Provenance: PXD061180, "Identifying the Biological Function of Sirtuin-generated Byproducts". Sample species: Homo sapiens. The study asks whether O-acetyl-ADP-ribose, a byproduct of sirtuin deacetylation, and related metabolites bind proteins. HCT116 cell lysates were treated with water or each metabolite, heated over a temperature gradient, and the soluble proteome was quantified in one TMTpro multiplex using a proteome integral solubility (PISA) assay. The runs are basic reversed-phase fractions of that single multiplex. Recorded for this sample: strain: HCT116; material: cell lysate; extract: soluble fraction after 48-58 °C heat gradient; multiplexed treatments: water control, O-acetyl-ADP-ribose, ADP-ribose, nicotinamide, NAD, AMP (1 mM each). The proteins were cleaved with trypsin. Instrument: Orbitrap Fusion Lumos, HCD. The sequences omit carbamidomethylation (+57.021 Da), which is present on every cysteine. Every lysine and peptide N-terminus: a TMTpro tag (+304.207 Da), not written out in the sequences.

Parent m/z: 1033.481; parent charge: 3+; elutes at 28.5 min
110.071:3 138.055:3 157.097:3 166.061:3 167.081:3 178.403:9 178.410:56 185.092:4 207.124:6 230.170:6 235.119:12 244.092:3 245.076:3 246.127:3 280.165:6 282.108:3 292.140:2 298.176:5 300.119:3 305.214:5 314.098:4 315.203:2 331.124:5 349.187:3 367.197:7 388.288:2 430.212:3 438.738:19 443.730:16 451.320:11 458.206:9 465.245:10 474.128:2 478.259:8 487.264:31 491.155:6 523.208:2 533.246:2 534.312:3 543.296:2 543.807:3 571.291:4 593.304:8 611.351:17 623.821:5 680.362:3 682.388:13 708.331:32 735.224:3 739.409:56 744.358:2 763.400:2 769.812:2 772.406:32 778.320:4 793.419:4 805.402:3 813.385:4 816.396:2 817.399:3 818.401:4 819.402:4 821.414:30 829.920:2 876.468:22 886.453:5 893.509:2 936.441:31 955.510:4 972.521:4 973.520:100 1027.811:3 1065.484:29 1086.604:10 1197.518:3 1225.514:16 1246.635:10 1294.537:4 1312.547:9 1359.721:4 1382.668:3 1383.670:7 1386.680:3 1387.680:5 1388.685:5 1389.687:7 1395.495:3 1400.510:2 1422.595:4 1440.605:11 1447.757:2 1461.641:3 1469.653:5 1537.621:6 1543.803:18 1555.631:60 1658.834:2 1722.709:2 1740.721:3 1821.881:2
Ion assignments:
y(1): 451.320
y(2): 611.351
y(3): 682.388
y(4): 739.409
y(5): 876.468
y(5)^2: 438.738
y(6): 973.520
y(6)^2: 487.264
y(7): 1086.604
y(7)^2: 543.807
y(8): 1246.635
y(8)^2: 623.821
y(9): 1359.721
y(9)^2: 680.362
y(11): 1543.803
y(11)^2: 772.406
y(12): 1658.834
y(12)^2: 829.920
b(1): 465.245
b(2): 593.304
b(3): 708.331
b(4): 821.414
b(5): 936.441
b(6): 1065.484
b(7): 1225.514
b(8): 1312.547
b(9): 1440.605
b(10): 1555.631
y(11)-H2O^2: 763.400
b(8)-H2O: 1294.537
b(9)-H2O: 1422.595
b(10)-H2O: 1537.621
a(4): 793.419
a(7): 1197.518
prec-NH3^3: 1027.811
int PS-CO: 157.097
int PS-H2O: 167.081
int PS: 185.092
int PH-CO: 207.124
int PH: 235.119
int QD: 244.092
int DE: 245.076
int PSL-H2O: 280.165
int DPS-H2O: 282.108
int PHG: 292.140
int PSL: 298.176
int DPS: 300.119
int SQD: 331.124
int PSLC: 458.206
int CSQD: 491.155
int PHGAC: 523.208
int PSLCL: 571.291
imm. H: 110.071
cleaved tag: 305.214
Top hit: CQDIDECSQDPSLCLPHGACK
Assignment confidence: firm
Molecular formula: C114[13C]14H206N32[15N]4O44S4
Matched intensity: 75%
From protein: Latent-transforming growth factor beta-binding protein 3 (LTBP3, Q9NS15)
Organism: Homo sapiens